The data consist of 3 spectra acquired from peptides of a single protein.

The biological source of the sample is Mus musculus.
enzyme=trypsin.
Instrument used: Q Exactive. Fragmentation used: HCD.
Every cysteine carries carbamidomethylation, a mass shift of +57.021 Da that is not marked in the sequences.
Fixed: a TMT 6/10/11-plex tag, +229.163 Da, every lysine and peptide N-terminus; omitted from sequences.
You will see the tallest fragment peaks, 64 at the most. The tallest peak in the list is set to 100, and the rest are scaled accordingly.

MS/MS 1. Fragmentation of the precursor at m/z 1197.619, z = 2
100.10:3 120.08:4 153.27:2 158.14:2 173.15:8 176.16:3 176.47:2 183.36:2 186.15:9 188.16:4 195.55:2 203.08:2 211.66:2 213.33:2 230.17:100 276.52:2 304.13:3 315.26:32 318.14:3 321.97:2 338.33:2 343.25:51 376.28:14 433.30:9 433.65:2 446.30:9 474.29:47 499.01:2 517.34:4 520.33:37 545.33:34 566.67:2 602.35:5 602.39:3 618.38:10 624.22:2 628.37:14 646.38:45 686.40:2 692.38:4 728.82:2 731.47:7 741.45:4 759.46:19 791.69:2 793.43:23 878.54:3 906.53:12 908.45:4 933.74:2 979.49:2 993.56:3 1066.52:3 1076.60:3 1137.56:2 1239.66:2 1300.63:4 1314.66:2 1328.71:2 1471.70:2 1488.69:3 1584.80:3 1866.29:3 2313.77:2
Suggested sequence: LMATLFSTYASADTGDSGK, probability 99%
Fragment assignments:
120.08 F immonium
203.08 int(MA)
230.17 tag ion
304.13 int(MAT)
315.26 a1
343.25 b1
376.28 y1
433.30 y2
446.30 a2
474.29 b2
517.34 a3
520.33 y3
545.33 b3
618.38 a4
628.37 b4-H2O
646.38 b4
692.38 y5
731.47 a5
741.45 b5-H2O
759.46 b5
793.43 y6
878.54 a6
906.53 b6
908.45 y7
979.49 y8
993.56 b7
1066.52 y9
1076.60 b8-H2O
1137.56 y10
1239.66 b9-H2O
1300.63 y11
1328.71 b10
1488.69 y13

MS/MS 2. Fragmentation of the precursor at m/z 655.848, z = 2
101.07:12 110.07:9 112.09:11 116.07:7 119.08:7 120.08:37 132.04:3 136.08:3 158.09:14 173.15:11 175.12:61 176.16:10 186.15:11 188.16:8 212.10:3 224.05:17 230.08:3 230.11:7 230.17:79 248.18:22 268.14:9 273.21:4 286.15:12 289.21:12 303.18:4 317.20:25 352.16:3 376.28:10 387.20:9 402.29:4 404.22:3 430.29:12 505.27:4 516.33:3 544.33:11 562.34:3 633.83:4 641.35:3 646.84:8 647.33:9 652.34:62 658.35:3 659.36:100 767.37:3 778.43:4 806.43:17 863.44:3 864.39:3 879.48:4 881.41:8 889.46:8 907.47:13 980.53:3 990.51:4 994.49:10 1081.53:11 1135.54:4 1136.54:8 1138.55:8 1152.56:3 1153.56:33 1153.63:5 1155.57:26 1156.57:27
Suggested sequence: SLNDFTTQR, probability 99%
Fragment assignments:
101.07 Q immonium
112.09 R-NH3 immonium
120.08 F immonium
158.09 y1-NH3
175.12 y1
212.10 int(TQ-H2O)
230.08 int(ND)
230.11 int(TQ)
230.17 tag ion
286.15 y2-NH3
289.21 a1
303.18 y2
317.20 b1
387.20 y3-NH3
402.29 a2
404.22 y3
430.29 b2
505.27 y4
516.33 a3
544.33 b3
641.35 b4-H2O
646.84 prec-H2O++
647.33 prec-NH3++
652.34 y5
659.36 b4
767.37 y6
778.43 a5
806.43 b5
864.39 y7-NH3
879.48 a6
881.41 y7
889.46 b6-H2O
907.47 b6
990.51 b7-H2O
994.49 y8

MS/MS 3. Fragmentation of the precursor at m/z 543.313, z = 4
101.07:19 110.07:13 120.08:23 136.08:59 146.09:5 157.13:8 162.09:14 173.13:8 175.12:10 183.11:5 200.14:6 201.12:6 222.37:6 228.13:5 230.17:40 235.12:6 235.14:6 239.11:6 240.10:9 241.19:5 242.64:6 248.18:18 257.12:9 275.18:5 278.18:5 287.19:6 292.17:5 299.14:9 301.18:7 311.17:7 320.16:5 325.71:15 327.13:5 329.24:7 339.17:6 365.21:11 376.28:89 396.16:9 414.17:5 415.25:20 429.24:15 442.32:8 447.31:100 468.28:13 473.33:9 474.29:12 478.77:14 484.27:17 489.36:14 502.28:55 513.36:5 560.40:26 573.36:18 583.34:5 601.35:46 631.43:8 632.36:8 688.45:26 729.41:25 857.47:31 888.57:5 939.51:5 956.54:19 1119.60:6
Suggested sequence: GQSVQQVYYSIGALAK, probability 99%
Fragment assignments:
101.07 Q immonium
136.08 Y immonium
173.13 int(SI-CO)
183.11 int(SI-H2O)
200.14 int(VQ-CO)
201.12 int(SI)
228.13 int(VQ)
230.17 tag ion
257.12 int(QQ)
287.19 b1
299.14 int(YY-CO)
327.13 int(YY)
376.28 y1
396.16 int(YYS-H2O)
414.17 int(YYS)
415.25 b2
447.31 y2
474.29 a3
484.27 b3-H2O
502.28 b3
560.40 y3
573.36 a4
583.34 b4-H2O
601.35 b4
631.43 y4
688.45 y5
729.41 b5
857.47 b6
888.57 y7
939.51 b7-NH3
956.54 b7
1119.60 b8

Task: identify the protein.
Myosin-6 (Myh6, Q02566).